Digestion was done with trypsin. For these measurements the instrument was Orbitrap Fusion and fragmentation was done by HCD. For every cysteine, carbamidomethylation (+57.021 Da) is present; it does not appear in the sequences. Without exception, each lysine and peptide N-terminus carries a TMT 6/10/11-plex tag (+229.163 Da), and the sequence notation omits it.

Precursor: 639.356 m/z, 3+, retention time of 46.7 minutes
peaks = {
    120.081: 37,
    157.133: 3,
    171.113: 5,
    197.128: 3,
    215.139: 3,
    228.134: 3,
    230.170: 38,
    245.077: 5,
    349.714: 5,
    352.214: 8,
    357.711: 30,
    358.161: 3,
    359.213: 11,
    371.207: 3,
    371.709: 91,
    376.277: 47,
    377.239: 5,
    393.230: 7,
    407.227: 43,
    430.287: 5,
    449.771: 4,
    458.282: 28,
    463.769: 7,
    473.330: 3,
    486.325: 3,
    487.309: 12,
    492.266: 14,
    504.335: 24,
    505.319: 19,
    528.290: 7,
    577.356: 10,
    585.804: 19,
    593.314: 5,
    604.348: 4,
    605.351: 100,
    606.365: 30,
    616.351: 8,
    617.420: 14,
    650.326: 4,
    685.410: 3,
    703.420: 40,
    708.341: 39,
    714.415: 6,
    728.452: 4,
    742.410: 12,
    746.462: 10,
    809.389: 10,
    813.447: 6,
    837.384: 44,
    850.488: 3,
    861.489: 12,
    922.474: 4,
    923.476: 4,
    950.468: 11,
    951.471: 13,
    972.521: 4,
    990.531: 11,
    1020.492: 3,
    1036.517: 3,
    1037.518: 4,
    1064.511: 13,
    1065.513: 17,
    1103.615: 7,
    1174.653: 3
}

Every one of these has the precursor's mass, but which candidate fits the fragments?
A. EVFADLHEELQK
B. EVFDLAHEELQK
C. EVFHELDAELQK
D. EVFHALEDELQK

Select D (EVFHALEDELQK). Matching the b and y ions to the spectrum gives 9 for A, 9 for B, 12 for C and 19 for D.

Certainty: secure
Fragment matches: 120.081 imm F, 230.170 cleaved tag, 245.077 int ED, 358.161 int LED, 359.213 b_1, 371.709 b_4^2+, 376.277 y_1, 407.227 b_5^2+, 430.287 a_2, 458.282 b_2, 463.769 b_6^2+, 486.325 y_2-H2O, 487.309 y_2-NH3, 504.335 y_2, 528.290 b_7^2+, 577.356 a_3, 585.804 b_8^2+, 605.351 b_3, 617.420 y_3, 650.326 b_9^2+, 714.415 a_4, 728.452 y_4-H2O, 742.410 b_4, 746.462 y_4, 813.447 b_5, 861.489 y_5, 972.521 y_6-H2O, 990.531 y_6, 1103.615 y_7, 1174.653 y_8
Apparently also in the isolation window: FDTDELNFPTEK, charge 3, m/z 638.67; its peaks: 492.266 b_2, 505.319 y_2, 593.314 b_3, 606.365 y_3, 703.420 y_4, 708.341 b_4, 837.384 b_5, 850.488 y_5, 950.468 b_6, 1064.511 b_7